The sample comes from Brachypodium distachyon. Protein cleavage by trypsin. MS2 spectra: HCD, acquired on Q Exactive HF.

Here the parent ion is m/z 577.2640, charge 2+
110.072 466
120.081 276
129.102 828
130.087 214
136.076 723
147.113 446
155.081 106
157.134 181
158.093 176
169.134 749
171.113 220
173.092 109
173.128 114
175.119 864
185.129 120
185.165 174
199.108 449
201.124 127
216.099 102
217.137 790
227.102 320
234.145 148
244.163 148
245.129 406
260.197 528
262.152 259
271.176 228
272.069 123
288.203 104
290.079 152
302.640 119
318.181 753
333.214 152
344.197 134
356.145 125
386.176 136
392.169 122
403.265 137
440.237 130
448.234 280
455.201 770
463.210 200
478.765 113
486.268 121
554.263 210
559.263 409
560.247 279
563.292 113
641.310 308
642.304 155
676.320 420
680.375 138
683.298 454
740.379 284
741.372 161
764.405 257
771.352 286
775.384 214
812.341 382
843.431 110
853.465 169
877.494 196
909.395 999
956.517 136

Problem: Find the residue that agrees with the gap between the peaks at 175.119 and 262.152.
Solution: The spacing comes out at 87.033. That corresponds to serine (S), residue mass 87.032.

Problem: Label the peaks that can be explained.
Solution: [(175.12, "y1 +R"), (262.15, "y2 +S"), (554.26, "y4 +YE"), (683.30, "y5 +E"), (812.34, "y6 +E"), (909.40, "y7 +P"), (455.20, "y7 2+"), (245.13, "b2 +IM"), (158.09, "y1-NH3"), (217.14, "a2"), (356.15, "internal PEE"), (136.08, "immonium Y")]

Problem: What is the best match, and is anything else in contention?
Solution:
1. IMPEEYESR (very strong, 99%)
Probably co-isolated: LAVHSGAAGIIVSNHGAR (3+), giving b2 185.13, y4 440.24, y6 641.31, y7 740.38, b9 764.41, y8 853.47, b10 877.49